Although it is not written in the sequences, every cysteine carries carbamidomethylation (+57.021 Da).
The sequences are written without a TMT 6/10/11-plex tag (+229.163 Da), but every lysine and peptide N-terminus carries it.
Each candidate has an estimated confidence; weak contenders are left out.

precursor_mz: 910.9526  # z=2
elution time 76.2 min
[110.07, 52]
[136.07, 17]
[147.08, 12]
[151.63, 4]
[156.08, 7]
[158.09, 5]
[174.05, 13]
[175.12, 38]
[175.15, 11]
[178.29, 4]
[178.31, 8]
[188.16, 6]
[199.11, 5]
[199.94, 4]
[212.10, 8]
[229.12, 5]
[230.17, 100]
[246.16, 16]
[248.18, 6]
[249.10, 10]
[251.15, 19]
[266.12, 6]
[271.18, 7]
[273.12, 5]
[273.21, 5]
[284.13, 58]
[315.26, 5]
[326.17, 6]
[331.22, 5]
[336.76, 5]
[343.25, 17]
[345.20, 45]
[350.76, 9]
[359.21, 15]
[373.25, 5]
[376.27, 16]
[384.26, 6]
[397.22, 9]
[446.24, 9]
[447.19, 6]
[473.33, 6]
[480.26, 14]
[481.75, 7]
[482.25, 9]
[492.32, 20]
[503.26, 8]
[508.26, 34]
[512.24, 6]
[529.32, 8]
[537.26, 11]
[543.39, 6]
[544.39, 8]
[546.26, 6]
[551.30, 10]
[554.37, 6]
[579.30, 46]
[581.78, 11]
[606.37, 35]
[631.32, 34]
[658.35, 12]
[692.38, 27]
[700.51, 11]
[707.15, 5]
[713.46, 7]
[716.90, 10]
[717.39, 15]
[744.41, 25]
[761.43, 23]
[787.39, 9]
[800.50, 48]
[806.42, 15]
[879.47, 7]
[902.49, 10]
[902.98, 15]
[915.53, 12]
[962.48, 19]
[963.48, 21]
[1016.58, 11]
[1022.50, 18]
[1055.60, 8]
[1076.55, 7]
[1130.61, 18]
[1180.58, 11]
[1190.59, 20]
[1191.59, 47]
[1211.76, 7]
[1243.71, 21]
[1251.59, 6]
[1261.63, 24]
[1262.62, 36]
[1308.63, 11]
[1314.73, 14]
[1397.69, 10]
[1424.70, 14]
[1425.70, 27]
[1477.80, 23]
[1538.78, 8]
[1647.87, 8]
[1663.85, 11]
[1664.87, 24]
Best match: ESGQLW[Dioxidation]LDAYLHQ - strong
Monoisotopic mass: 1819.8944 Da
Error: -2.0 ppm
Bond coverage: 11 of 12
Measured neutral mass: 1819.891 Da
Stretches of unproven order: L7-D8
Peaks accounted for:
110.07 Imm-H
136.07 Imm-Y
147.08 y1
230.17 intact tag
266.12 y2-H2O
273.12 internal SGQ
284.13 y2
331.22 a1
359.21 b1
397.22 y3
446.24 b2
447.19 internal W[Dioxidation]LD
503.26 b3
631.32 b4
744.41 b5
962.48 b6
963.48 b6+i
1190.59 b8
1261.63 b9
1262.62 b9+i
1424.70 b10

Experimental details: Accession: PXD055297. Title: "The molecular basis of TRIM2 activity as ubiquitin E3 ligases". Species in the dataset: Homo sapiens and Mus musculus. Recorded for this sample: method: TMT isobaric labelling, high pH reversed-phase fractionation, nanoLC-MS/MS DDA; fraction: fraction 11. The proteins underwent trypsin digestion. Dissociation method: HCD.